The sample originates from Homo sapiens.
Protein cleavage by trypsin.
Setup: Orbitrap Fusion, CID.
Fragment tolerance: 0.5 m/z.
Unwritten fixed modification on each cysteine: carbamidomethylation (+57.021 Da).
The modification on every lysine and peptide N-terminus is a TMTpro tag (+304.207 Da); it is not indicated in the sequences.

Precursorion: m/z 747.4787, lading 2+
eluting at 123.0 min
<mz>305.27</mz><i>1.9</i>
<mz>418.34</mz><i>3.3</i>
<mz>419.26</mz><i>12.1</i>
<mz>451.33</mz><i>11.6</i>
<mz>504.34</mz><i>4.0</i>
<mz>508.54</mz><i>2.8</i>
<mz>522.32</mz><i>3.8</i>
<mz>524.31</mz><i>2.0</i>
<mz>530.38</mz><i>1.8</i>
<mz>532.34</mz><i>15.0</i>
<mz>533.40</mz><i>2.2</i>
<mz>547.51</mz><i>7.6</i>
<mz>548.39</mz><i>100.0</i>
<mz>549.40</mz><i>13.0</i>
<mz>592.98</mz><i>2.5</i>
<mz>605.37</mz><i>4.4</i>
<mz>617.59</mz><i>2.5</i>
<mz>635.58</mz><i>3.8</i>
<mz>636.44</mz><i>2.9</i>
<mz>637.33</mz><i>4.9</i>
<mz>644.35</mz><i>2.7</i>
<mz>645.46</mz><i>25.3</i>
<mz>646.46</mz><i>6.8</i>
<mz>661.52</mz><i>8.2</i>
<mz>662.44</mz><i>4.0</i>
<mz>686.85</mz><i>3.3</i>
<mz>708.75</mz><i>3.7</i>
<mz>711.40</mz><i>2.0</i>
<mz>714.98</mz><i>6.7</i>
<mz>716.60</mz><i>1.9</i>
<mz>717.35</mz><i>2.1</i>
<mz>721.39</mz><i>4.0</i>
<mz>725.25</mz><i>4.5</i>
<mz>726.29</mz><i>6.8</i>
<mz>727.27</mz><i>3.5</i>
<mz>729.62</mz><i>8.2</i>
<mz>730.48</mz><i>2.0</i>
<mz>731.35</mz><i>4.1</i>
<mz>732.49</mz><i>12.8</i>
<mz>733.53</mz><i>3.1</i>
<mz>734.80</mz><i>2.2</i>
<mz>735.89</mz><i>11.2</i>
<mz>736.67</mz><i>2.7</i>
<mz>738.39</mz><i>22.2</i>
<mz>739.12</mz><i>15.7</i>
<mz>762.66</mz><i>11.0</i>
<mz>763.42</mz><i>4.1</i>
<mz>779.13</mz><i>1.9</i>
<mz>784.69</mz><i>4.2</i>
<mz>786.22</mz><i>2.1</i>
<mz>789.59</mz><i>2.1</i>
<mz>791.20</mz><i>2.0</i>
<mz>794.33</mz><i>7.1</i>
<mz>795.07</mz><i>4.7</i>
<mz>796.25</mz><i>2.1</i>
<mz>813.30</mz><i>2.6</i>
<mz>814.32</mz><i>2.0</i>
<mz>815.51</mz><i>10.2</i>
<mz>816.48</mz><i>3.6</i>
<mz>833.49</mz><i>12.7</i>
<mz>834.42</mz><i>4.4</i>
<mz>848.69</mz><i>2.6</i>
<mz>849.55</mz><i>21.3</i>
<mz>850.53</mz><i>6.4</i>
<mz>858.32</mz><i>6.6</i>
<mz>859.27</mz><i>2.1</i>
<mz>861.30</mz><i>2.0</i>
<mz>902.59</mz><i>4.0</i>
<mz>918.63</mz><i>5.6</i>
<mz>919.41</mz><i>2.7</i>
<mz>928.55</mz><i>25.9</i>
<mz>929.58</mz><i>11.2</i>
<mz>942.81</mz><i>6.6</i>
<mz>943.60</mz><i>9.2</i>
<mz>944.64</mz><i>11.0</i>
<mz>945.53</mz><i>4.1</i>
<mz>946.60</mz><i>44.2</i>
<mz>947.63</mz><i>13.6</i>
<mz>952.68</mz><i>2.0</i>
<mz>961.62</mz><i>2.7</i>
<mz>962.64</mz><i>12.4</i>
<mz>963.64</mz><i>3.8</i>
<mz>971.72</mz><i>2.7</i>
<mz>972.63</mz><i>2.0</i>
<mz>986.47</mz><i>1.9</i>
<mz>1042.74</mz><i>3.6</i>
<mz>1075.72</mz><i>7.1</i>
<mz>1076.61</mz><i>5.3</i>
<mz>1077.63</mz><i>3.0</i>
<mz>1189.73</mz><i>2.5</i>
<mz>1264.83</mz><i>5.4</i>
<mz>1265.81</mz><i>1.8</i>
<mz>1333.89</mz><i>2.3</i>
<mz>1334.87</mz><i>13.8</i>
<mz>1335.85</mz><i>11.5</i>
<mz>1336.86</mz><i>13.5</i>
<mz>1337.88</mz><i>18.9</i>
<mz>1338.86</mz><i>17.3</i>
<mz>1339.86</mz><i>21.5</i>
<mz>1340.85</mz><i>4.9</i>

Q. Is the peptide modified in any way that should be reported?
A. Nope.

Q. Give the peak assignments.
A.
* 451.33 = y(1) +K
* 548.39 = y(2) +P
* 661.52 = y(3) +L
* 762.66 = y(4) +T
* 849.55 = y(5) +S
* 962.64 = y(6) +L
* 1075.72 = y(7) +L
* 419.26 = b(1) +N
* 532.34 = b(2) +L
* 645.46 = b(3) +L
* 732.49 = b(4) +S
* 833.49 = b(5) +T
* 946.60 = b(6) +L
* 530.38 = y(2)-H2O
* 944.64 = y(6)-H2O
* 815.51 = b(5)-H2O
* 928.55 = b(6)-H2O
* 504.34 = a(2)
* 918.63 = a(6)
* 738.39 = precursor-H2O(2+)
* 533.40 = b(2) 13C
* 549.40 = y(2) 13C
* 646.46 = b(3) 13C
* 662.44 = y(3) 13C
* 733.53 = b(4) 13C
* 834.42 = b(5) 13C
* 850.53 = y(5) 13C
* 947.63 = b(6) 13C
* 963.64 = y(6) 13C
* 1076.61 = y(7) 13C

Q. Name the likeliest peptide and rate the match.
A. NLLSTLPK [firm, 99%]

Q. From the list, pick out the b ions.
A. b1, b2, b3, b4, b5 and b6.